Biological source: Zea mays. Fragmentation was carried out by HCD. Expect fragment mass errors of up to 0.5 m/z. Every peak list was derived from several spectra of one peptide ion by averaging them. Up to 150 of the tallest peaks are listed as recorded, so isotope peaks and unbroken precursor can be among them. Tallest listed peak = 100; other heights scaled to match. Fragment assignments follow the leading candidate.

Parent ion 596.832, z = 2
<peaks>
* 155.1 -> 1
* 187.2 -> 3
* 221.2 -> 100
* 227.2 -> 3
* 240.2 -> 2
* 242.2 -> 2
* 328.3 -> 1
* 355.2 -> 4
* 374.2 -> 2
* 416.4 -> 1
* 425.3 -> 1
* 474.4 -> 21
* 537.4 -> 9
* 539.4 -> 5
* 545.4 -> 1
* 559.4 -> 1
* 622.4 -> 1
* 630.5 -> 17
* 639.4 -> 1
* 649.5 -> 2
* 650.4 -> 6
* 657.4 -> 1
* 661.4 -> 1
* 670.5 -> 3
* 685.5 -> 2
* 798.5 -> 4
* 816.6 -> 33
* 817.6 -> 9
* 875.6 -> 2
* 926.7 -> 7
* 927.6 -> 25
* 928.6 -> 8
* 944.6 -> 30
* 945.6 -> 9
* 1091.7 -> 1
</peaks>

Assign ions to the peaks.
y4 = 474.4 | y6 = 630.5 | y8 = 816.6 | y9 = 944.6 | y2-H2O = 242.2 | y3-H2O = 355.2 | y8-H2O = 798.5 | y9-H2O = 926.7 | y9-NH3 = 927.6 | y10-H2O^2+ = 537.4 | a2 = 221.2 | y8 13C = 817.6 | y9-NH3 13C = 928.6 | y9 13C = 945.6

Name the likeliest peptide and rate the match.
TFQDAGVTLLK - 99%

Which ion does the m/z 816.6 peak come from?
Assignment for m/z 816.6: y8, i.e. the last 8 residues (DAGVTLLK), charge 1+.